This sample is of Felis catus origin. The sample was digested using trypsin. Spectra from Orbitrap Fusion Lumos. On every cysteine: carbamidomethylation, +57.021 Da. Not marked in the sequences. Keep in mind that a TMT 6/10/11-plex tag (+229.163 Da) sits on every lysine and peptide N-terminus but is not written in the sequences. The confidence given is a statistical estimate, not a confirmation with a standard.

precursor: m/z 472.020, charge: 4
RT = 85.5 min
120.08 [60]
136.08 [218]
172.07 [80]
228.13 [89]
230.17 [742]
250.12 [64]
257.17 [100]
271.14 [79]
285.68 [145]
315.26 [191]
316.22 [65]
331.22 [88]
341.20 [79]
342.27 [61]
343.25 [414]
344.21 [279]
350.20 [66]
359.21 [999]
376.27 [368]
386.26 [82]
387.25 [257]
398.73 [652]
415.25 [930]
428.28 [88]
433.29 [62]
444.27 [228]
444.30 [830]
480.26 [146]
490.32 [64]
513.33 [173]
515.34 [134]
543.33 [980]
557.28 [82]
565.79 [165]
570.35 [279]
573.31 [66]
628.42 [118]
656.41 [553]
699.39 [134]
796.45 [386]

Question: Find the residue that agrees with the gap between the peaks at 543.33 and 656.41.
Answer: The observed gap, 113.08, agrees with the residue mass of leucine or isoleucine (L/I), 113.08.

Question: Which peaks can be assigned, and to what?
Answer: 376.27 y1, 513.33 y2, 257.17 y2^2, 570.35 y3, 285.68 y3^2, 699.39 y4, 350.20 y4^2, 796.45 y5, 398.73 y5^2, 480.26 y6^2, 565.79 y8^2, 343.25 b1, 543.33 b3, 656.41 b4, 341.20 y4-H2O^2, 557.28 y8-NH3^2, 315.26 a1, 444.30 a2, 515.34 a3, 628.42 a4, 172.07 int(GN), 271.14 int(VGN), 136.08 Y immonium, 230.17 intact tag

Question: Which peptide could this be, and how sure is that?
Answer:
- IEAIVGNYPEGHK [99%]